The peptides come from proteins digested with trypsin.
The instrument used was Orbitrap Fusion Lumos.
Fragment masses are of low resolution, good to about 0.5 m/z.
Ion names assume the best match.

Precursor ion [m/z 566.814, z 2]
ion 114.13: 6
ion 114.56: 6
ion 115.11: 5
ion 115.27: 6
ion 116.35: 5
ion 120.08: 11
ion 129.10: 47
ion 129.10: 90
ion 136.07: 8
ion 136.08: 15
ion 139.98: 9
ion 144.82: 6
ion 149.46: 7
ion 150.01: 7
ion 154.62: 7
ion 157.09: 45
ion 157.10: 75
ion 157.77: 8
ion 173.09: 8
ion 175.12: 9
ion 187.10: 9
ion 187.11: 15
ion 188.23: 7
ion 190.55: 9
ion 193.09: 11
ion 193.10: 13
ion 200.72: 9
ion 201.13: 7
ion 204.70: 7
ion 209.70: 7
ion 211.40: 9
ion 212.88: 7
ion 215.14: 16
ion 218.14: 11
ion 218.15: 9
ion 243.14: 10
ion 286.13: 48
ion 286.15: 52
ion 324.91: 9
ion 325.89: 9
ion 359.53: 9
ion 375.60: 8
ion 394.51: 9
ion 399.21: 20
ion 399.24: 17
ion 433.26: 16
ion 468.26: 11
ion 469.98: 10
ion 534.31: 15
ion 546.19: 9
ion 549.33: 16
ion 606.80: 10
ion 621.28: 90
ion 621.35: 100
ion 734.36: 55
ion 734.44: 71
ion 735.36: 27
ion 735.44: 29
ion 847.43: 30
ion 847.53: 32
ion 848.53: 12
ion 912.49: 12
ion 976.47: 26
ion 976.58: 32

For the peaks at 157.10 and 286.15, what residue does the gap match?
Difference 129.05, in line with glutamate (E) (residue mass 129.04).

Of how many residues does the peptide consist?
12 residues long.

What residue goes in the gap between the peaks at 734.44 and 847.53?
Taking the difference yields 113.09, in agreement with leucine or isoleucine (L/I), residue mass 113.08.

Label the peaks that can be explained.
218.14 y2 +AK
433.26 y5 +GGT
534.31 y6 +T
621.35 y7 +S
734.44 y8 +L
847.53 y9 +L
976.58 y10 +E
157.10 b2 +GV
286.15 b3 +E
399.21 b4 +L
201.13 y2-17
129.10 a2
735.36 y8 13C
848.53 y9 13C

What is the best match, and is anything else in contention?
* GVELLSTGGTAK 99%

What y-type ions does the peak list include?
y2, y5, y6, y7, y8, y9 and y10.

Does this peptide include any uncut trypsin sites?
No missed cleavages.

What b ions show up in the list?
b2, b3 and b4.